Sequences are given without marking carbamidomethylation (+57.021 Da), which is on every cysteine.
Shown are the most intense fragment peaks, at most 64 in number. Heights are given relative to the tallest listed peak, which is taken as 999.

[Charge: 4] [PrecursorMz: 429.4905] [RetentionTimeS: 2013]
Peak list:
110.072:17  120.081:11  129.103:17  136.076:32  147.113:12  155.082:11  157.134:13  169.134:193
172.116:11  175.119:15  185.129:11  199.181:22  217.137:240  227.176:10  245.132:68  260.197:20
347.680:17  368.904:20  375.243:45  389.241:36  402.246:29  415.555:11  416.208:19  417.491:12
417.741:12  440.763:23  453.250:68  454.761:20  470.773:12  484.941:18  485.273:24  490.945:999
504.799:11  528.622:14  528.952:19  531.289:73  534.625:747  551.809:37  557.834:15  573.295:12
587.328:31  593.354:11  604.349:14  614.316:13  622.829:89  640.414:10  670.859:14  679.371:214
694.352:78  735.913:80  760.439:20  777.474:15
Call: LMLLVRGTHYENLR, 0.99
Precursor error: -1.1 ppm | Backbone bonds with an ion: 10 of 13 | Precursor neutral mass: 1713.933 Da | Order not shown by the fragments: R6-T8, N12-L13
Matched peaks: 110.072 [H immonium], 136.076 [Y immonium], 175.119 [y1], 199.181 [int. LL-CO], 217.137 [a2], 227.176 [int. LL], 245.132 [b2], 347.680 [y5 2+], 402.246 [y3], 415.555 [y10 3+], 416.208 [y6 2+], 453.250 [y11 3+], 490.945 [y12 3+], 531.289 [y4], 534.625 [y13 3+], 573.295 [y9 2+], 614.316 [y10-NH3 2+], 622.829 [y10 2+], 670.859 [y11-NH3 2+], 679.371 [y11 2+], 694.352 [y5], 735.913 [y12 2+]

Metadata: Experimental condition: run type: standard. Acquired with HCD fragmentation. Material: synthetic peptides.